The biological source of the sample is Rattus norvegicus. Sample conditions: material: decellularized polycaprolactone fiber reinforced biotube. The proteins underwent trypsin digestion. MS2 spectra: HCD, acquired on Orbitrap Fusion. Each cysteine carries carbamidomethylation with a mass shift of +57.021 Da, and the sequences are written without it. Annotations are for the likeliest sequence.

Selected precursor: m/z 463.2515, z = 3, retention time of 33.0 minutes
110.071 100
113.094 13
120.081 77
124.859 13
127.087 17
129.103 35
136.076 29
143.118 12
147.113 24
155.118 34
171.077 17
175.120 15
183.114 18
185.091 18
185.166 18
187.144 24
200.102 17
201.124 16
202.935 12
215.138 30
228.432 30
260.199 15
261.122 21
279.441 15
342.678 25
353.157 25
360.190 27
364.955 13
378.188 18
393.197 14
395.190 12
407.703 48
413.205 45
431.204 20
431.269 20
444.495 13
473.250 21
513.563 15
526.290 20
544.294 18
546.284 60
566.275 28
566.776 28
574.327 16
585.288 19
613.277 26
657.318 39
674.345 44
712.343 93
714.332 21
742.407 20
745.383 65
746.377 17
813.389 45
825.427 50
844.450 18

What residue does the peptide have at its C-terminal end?
Lysine, written K.

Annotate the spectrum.
147.11 (y1 +K) | 260.20 (y2 +I) | 431.27 (y4 +GN) | 546.28 (y5 +D) | 674.35 (y6 +Q) | 745.38 (y7 +A) | 844.45 (y8 +V) | 544.29 (b5) | 129.10 (y1-H2O) | 657.32 (y6-NH3) | 413.21 (b4-H2O) | 526.29 (b5-H2O) | 825.43 (b8-NH3)

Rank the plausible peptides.
ETTVLVAQDGNIK - almost certain, 99%